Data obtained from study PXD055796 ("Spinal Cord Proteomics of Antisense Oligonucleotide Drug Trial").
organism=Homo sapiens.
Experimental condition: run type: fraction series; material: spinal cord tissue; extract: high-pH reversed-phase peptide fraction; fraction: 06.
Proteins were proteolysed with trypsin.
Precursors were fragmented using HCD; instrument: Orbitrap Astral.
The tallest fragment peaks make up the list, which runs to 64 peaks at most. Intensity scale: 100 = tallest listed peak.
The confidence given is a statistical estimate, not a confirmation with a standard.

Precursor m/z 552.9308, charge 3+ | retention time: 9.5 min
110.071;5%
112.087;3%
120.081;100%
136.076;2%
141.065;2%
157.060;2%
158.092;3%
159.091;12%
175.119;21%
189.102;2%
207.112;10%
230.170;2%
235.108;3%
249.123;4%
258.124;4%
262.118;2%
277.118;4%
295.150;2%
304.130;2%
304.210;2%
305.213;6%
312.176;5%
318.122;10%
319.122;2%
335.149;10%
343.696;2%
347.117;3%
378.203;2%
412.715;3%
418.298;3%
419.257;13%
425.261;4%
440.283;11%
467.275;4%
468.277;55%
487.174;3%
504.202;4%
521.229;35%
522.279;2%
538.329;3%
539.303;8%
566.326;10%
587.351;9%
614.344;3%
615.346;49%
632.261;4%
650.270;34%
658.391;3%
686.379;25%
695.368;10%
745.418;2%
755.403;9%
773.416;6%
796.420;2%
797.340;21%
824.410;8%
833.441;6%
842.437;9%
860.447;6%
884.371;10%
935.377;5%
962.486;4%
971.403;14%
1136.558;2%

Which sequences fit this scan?
(tmtpro)-YFASSFEWC(cam)R
Probability: 99%
Not ruled out: none

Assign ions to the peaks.
175.119 → y1
335.149 → y2
521.229 → y3
650.270 → y4
797.340 → y5
884.371 → y6
971.403 → y7
468.277 → b1
615.346 → b2
686.379 → b3
773.416 → b4
860.447 → b5
1136.558 → b7
158.092 → y1-NH3
318.122 → y2-NH3
504.202 → y3-NH3
632.261 → y4-H2O
755.403 → b4-H2O
842.437 → b5-H2O
440.283 → a1
587.351 → a2
658.391 → a3
745.418 → a4
207.112 → internal SF-CO
235.108 → internal SF
249.123 → internal FE-CO
277.118 → internal FE
319.122 → internal WC(cam)-CO
347.117 → internal WC(cam)
112.087 → immonium R-NH3
120.081 → immonium F
136.076 → immonium Y
159.091 → immonium W
305.213 → tag ion

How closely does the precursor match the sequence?
A theoretical m/z of 552.9315 puts the error at -1.3 ppm.

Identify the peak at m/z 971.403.
Assignment for m/z 971.403: y7, i.e. the last 7 residues (SSFEWCR), charge 1+.

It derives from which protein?
F-box only protein 2 (FBXO2, Q9UK22), residues 168 to 177.